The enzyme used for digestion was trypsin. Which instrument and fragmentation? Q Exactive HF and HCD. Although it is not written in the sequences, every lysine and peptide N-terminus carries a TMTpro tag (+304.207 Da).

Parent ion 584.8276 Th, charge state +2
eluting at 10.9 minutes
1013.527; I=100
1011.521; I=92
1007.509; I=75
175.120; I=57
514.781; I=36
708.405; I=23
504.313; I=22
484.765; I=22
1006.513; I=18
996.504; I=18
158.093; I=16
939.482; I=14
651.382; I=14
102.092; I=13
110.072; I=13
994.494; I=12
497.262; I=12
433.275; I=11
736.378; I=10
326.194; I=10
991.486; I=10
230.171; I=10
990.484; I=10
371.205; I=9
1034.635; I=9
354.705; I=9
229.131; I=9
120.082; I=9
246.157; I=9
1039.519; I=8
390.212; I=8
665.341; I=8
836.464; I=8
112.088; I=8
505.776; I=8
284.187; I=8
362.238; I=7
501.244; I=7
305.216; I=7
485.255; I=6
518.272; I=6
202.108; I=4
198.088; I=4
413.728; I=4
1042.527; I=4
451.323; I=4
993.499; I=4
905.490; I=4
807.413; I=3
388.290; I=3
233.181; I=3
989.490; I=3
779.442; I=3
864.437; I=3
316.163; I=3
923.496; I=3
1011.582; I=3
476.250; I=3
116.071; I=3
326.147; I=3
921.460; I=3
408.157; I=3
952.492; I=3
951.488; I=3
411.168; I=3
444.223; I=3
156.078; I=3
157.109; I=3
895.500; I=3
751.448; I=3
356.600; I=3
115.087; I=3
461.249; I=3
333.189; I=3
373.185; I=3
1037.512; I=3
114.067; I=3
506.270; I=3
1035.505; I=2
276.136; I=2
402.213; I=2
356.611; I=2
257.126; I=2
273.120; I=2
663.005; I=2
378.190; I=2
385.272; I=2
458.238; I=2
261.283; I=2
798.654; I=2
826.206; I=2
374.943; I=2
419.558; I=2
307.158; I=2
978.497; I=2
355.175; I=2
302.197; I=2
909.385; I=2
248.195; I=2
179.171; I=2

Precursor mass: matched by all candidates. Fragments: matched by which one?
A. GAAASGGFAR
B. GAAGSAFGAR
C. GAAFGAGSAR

Option C, GAAFGAGSAR.

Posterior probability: 0.99
Fragment annotation:
mz,ion
175.120,y1
246.157,y2
333.189,y3
390.212,y4
461.249,y5
518.272,y6
665.341,y7
736.378,y8
807.413,y9
362.238,b1
433.275,b2
504.313,b3
651.382,b4
708.405,b5
779.442,b6
836.464,b7
923.496,b8
157.109,y1-H2O
158.093,y1-NH3
229.131,y2-NH3
316.163,y3-NH3
373.185,y4-NH3
444.223,y5-NH3
501.244,y6-NH3
905.490,b8-H2O
751.448,a6
895.500,a8
273.120,int GAGS
276.136,int AFG
112.088,immonium R-NH3
120.082,immonium F
305.216,whole tag